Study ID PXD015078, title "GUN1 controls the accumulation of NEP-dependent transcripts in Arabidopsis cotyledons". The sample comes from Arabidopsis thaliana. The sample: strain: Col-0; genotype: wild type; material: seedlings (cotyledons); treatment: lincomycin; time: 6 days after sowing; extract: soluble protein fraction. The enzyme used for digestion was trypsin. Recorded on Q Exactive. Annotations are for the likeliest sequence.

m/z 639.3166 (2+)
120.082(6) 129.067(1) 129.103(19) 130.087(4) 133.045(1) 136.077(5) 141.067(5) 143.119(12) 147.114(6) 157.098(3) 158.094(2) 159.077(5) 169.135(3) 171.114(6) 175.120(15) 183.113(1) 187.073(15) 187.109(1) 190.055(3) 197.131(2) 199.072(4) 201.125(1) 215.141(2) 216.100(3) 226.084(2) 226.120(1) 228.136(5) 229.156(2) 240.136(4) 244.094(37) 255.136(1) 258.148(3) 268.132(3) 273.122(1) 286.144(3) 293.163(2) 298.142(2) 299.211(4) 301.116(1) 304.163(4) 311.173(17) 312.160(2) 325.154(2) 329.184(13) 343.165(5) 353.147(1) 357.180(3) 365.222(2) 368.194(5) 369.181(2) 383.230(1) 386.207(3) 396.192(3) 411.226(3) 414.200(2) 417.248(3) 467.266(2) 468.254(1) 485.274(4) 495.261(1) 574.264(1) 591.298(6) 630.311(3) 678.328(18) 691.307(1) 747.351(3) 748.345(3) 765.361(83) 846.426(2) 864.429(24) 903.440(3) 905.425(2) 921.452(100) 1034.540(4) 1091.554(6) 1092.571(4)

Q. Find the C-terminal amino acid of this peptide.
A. R, that is, arginine.

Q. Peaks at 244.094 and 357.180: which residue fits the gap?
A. Delta = 113.086; match: leucine or isoleucine (L/I) (residue mass 113.084).

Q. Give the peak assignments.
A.
175.12: y1
304.16: y2
417.25: y3
591.30: y4
678.33: y5
765.36: y6
864.43: y7
921.45: y8
1034.54: y9
1091.55: y10
187.07: b2
244.09: b3
357.18: b4
414.20: b5
158.09: y1-NH3
574.26: y4-NH3
747.35: y6-H2O
846.43: y7-H2O
903.44: y8-H2O
226.08: b3-H2O
396.19: b5-H2O
495.26: b6-H2O
159.08: a2
216.10: a3
329.18: a4
386.21: a5
630.31: precursor-H2O 2+
129.10: int(GV-CO)
143.12: int(GL-CO)
157.10: int(GV)
171.11: int(GL)
187.11: int(VS)
228.14: int(GLG)
286.14: int(DGL)
343.17: int(DGLG)

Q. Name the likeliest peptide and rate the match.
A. {"ADGLGVSSC(pam)IER": "90%"}